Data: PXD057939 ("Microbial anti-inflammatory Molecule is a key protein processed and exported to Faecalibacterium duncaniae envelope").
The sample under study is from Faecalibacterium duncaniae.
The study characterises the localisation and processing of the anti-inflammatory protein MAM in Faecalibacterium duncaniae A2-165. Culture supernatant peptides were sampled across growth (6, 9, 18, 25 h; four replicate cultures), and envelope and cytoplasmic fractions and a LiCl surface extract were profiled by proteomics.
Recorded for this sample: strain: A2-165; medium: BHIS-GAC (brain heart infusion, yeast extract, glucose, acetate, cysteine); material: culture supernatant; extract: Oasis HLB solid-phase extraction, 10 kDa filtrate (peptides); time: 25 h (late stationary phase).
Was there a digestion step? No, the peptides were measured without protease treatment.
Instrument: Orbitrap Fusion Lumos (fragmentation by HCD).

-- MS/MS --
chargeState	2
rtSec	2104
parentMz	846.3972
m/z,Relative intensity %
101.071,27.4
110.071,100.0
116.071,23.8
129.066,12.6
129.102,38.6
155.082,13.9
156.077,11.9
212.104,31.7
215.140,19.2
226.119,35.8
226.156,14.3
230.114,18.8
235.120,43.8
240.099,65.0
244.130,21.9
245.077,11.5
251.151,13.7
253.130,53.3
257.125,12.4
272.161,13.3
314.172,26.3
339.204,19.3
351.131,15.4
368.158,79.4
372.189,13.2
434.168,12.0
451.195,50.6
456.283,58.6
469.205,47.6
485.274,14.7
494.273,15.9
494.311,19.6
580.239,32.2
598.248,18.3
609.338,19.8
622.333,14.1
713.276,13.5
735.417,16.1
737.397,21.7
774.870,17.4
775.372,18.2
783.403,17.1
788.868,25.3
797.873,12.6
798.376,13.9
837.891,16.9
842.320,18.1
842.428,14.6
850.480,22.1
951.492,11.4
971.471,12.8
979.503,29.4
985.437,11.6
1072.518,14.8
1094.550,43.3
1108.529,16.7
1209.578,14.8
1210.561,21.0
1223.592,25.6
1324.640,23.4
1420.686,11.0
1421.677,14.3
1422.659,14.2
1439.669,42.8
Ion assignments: imm(Q) 101.071, imm(H) 110.071, y1 116.071, a2 212.104, QT internal 230.114, y2-H2O 235.120, b2 240.099, DK internal 244.130, ED internal 245.077, IH internal 251.151, y2 253.130, QQ internal 257.125, b3-NH3 351.131, b3 368.158, QDK internal 372.189, b4-H2O 451.195, b4 469.205, LQDK internal 485.274, DKIH internal 494.273, y4 494.311, b5-H2O 580.239, b5 598.248, y5 609.338, b6 713.276, y6 737.397, b13++ 788.868, prec-NH3++ 837.891, b7 842.320, y7 850.480, y9 1094.550, y10 1223.592, y11 1324.640, b12 1439.669
Shortlist:
  (-17.03)-QQQTEDELQDKIHP [very high, 99%]
Modified residues: cyclisation to pyroglutamate on the N-terminus
Chemical formula: C71H110N20O28
Calculated mass: 1690.7798 Da
Cleavages seen: 11 of 13
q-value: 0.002
Organism: Bos taurus
Observed mass: 1690.780 Da
Order not fixed by the main ion series: Q1-Q2, K11-I12